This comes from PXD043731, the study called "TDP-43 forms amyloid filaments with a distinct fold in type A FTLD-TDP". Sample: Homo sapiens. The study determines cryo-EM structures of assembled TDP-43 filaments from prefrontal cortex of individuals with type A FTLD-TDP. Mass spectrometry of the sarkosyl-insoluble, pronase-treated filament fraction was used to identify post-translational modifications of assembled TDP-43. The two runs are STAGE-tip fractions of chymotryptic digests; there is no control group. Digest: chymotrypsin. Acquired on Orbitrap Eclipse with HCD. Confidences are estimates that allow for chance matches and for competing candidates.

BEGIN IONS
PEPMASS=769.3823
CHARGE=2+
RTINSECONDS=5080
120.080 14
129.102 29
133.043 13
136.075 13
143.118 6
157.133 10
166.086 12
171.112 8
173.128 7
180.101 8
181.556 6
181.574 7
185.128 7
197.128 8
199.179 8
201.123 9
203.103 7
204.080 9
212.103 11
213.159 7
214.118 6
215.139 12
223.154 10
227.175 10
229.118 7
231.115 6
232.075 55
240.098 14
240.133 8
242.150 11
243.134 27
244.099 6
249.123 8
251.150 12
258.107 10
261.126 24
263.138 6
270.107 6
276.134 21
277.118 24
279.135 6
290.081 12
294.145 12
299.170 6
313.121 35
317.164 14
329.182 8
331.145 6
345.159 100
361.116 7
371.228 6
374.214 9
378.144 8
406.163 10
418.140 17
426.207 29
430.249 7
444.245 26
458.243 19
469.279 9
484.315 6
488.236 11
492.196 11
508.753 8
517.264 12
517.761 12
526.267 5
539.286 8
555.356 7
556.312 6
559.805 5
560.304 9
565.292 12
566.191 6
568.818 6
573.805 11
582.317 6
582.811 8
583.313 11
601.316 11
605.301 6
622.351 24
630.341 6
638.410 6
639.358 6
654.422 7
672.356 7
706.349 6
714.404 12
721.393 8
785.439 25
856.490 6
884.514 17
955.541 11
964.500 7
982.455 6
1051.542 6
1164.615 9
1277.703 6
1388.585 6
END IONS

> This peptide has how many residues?
The peptide is 13 residues long.

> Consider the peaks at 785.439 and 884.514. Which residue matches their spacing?
Subtraction gives 99.075, which matches the residue mass of valine (V) (99.068).

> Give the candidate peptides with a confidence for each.
TEKELLAVAC(+57.02)EQF
ID confidence: 0.99

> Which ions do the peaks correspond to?
785.439	b7+
277.118	y2-NH3+
276.134	y2-H2O+
884.514	b8+
120.080	Imm-F
133.043	Imm-C(cam)
294.145	y2+
714.404	b6+
166.086	y1+
955.541	b9+
488.236	b4+
601.316	b5+
583.313	b5-H2O+
406.163	y3-NH3+
469.279	b9-H2O++
203.103	a2+
566.191	y4-NH3+